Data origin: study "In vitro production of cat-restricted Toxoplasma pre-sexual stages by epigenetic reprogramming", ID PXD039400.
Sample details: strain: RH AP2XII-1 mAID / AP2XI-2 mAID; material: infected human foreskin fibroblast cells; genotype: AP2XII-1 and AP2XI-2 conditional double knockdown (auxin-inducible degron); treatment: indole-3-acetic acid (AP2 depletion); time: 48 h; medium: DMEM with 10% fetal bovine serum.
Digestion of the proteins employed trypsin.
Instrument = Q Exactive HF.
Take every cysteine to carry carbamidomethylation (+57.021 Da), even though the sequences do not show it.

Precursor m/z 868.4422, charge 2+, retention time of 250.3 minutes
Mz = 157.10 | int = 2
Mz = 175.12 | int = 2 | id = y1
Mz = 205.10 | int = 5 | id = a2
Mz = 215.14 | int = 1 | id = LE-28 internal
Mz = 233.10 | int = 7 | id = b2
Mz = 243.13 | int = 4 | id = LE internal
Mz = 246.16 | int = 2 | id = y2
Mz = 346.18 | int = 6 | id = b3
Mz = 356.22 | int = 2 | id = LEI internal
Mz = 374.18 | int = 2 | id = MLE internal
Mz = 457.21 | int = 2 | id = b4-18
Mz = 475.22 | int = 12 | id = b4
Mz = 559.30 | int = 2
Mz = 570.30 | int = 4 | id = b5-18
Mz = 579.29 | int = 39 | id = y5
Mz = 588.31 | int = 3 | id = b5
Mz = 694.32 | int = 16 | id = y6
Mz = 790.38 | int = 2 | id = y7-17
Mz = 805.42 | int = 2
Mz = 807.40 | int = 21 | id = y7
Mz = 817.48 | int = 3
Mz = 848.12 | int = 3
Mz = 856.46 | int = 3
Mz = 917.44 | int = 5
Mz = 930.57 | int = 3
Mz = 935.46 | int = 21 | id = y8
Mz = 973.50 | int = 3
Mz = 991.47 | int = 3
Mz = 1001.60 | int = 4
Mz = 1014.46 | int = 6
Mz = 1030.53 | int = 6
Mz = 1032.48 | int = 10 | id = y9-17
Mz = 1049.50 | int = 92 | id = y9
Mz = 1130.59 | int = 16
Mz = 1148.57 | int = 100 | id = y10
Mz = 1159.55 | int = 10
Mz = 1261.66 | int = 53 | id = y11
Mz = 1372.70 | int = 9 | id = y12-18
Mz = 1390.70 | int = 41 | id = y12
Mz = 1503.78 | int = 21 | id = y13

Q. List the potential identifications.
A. TMLEIVNQLDGFEAR [confident, 99%]

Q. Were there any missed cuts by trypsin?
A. Count: 0.

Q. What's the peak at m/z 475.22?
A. The annotation at m/z 475.22 is b4, which stands for the first 4 residues (TMLE), charge 1+.

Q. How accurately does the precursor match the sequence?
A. The theoretical m/z is 868.4378, which gives an error of +5.1 ppm.

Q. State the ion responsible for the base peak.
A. Ion y10 is the peak at m/z 1148.57: the last 10 residues (VNQLDGFEAR), charge 1+.